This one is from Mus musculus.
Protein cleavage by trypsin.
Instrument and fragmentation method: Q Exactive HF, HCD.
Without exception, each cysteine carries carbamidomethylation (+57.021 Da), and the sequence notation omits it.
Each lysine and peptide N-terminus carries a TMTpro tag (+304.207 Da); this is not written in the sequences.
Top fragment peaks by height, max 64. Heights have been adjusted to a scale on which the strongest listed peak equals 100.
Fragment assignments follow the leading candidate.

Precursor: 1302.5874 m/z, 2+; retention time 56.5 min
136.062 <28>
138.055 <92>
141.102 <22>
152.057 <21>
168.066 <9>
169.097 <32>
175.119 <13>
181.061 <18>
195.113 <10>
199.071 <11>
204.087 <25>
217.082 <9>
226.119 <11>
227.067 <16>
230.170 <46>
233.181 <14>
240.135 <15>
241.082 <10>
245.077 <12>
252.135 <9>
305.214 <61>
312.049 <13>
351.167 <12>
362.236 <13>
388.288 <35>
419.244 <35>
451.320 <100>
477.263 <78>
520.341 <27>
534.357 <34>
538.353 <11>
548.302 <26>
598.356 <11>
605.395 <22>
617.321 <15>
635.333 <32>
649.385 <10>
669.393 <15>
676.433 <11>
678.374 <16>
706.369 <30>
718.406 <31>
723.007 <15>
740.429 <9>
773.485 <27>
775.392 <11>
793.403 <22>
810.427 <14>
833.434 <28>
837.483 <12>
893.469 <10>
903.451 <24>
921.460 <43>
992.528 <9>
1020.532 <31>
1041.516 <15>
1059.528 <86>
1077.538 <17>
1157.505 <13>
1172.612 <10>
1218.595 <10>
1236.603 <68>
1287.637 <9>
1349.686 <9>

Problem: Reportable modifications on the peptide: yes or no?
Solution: Yes, it is modified: phosphorylation on S15 and phosphorylation on S17.

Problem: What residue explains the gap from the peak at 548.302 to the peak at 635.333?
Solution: A gap of 87.031 fits serine (S), residue mass 87.032.

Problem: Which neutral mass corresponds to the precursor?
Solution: Evaluating 2 × (m/z − 1.00728) gives 2603.160 Da.

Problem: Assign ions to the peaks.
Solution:
305.21 → tag ion
362.24 → b1
451.32 → y1
477.26 → b2
520.34 → y2-H3PO4
548.30 → b3
617.32 → b4-H2O
635.33 → b4
649.39 → y3-H3PO4
678.37 → a5
706.37 → b5
775.39 → b6-H2O
793.40 → b6
893.47 → a7
903.45 → b7-H2O
921.46 → b7
992.53 → a8
1020.53 → b8
1157.51 → y7-H3PO4
1218.60 → b10-H2O
1236.60 → b10
1349.69 → b11

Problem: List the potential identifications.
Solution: GDASASQVTDIPEDS(ph)ES(ph)K
Posterior probability: 98%
Not ruled out: n/a

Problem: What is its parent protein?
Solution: ATPase family AAA domain-containing protein 2 (Atad2, Q8CDM1), residues 921 to 938.

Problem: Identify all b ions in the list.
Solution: b1, b2, b3, b4, b5, b6, b7, b8, b10 and b11.

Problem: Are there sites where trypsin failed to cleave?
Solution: Zero.